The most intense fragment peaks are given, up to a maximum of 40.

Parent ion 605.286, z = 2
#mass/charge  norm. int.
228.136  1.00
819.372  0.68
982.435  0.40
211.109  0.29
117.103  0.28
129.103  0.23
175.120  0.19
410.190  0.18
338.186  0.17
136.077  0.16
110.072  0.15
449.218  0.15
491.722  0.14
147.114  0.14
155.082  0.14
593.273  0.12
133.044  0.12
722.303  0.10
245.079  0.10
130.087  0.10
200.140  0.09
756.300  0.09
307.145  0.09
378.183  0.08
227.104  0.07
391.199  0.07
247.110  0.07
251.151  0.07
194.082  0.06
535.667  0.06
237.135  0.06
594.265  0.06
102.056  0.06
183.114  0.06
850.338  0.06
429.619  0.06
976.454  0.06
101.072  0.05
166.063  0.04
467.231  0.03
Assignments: 228.136 -> b2+, 819.372 -> y7+, 982.435 -> y8+, 211.109 -> b2-NH3+, 129.103 -> y1-H2O+, 410.190 -> y7++, 136.077 -> imm. Y, 491.722 -> y8++, 147.114 -> y1+, 593.273 -> y5+, 133.044 -> imm. C(cam), 130.087 -> y1-NH3+, 200.140 -> a2+, 307.145 -> y2+, 378.183 -> y3+, 227.104 -> internal-PQ[+0.9840], 391.199 -> b3+, 101.072 -> imm. Q
Best candidate: VQYPQ[+0.9840]SQAC[+57.0215]K (more likely than not); alternatively VQYPQSQ[+0.9840]AC[+57.0215]K (less likely)
Same sequence; the site is what is uncertain.
Protein: Cytoplasmic dynein 1 heavy chain 1 (DYNC1H1, Q14204)
Protein positions: 625-634
Species: Homo sapiens
Neutral mass: 1208.557 Da

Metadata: Sampled organism(s): Homo sapiens. Conditions of this sample: method: Q Exactive, LC-MS/MS. Digestion enzyme: trypsin. The experiment used HCD for fragmentation.